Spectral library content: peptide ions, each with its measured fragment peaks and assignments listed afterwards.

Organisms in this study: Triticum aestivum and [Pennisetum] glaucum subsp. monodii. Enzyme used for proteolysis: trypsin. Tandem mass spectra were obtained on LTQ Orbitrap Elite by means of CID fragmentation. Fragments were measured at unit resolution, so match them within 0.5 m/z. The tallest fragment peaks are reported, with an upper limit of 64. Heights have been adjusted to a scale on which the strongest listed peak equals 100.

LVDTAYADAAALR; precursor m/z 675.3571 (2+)
276.10,11.4
288.09,12.2
359.35,17.0 <y3>
401.12,11.1
430.65,11.0
472.55,10.4
482.29,13.6 <b5-H2O>
484.29,11.9
500.34,27.9 <b5>
501.39,34.4 <y5>
504.39,10.6
505.26,13.1
508.56,10.2
522.70,15.2
550.85,12.8
558.85,16.3
560.22,22.7
562.42,10.6
563.75,14.6
569.55,18.9 <y11(2+)>
574.76,10.5
588.63,12.1
591.68,13.6
597.50,11.8
601.77,21.4
603.99,12.3
612.14,12.0
613.49,17.5
616.43,38.6 <y6>
617.53,18.0 <y6 13C>
618.48,10.8
620.88,10.3
624.61,16.3
626.70,10.9
627.75,15.0
631.52,31.5
632.55,28.9
637.60,23.1
639.70,28.2
640.51,11.8
642.55,13.7
644.15,20.4
645.37,29.7 <b6-H2O>
647.46,10.7
664.92,10.4
686.13,10.2
687.47,58.3 <y7>
689.29,22.2
704.62,17.5
705.64,12.6
716.94,13.1
734.51,12.5 <b7>
741.24,11.4
747.88,11.1
749.05,17.9
750.65,13.8
849.57,42.6 <b8>
850.51,100.0 <y8>
851.42,40.5 <y8 13C>
921.58,24.8 <y9>
964.67,18.8
1136.64,27.7
1137.62,53.5 <y11>
1138.52,15.5 <y11 13C>
Estimated confidence: 99%